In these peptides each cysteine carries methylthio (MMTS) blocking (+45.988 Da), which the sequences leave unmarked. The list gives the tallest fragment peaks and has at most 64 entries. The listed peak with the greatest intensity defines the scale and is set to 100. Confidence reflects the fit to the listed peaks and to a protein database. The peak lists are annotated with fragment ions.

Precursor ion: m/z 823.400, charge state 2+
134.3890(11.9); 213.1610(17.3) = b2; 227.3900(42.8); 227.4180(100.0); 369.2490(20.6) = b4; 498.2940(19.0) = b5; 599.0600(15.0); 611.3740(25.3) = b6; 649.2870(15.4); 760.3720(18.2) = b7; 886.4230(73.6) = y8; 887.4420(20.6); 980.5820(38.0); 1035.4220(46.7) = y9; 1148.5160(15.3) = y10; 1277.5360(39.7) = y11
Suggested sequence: VIGVELCPEAVEDAR
Assignment confidence: fairly confident, 90%
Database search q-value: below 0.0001
Protein: tRNA (uracil-5-)-methyltransferase homolog A (TRMT2A, Q8IZ69)
Location: 457-471
Organism: Homo sapiens

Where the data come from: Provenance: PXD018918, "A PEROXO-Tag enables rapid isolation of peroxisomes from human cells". The sample was sourced from Homo sapiens. Sample details: strain: HEK293T; material: whole-cell lysate; extract: none (whole-cell digest); pool: Control-PEROXO and HA-PEROXO cells combined, high pH fractionated. Enzyme used for proteolysis: trypsin. Source instrument: Q Exactive HF-X.